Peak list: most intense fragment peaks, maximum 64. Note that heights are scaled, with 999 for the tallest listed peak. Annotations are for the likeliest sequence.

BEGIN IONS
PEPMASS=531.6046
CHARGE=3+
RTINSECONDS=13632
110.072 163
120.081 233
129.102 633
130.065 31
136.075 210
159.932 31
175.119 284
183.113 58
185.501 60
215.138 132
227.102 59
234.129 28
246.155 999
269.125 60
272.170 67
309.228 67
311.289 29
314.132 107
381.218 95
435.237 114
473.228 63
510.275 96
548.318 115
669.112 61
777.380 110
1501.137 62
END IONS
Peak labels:
ion	m/z
y1	175.12
y2	272.17
y3	435.24
y4	548.32
y6	777.38
b4	473.23
Y immonium	136.08
Ranking:
  ETLEMIVNDLYPR: 0.99
Error: +0.2 ppm
From protein: D-amino acid dehydrogenase 2 (dadA2, Q88CB1)
Organism: Pseudomonas putida

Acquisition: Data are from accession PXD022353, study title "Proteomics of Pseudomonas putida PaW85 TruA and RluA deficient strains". Biological source: Pseudomonas putida KT2440. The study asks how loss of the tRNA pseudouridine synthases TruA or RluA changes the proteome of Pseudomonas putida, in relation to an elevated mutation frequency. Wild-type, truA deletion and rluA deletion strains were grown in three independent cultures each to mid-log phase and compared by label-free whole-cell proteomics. The sample: strain: PaW85 (KT2440 isogenic); material: whole cells; genotype: truA deletion; medium: M9 glucose + casamino acids; time: mid-log phase. Protease used: trypsin. Instrument | LTQ Orbitrap XL.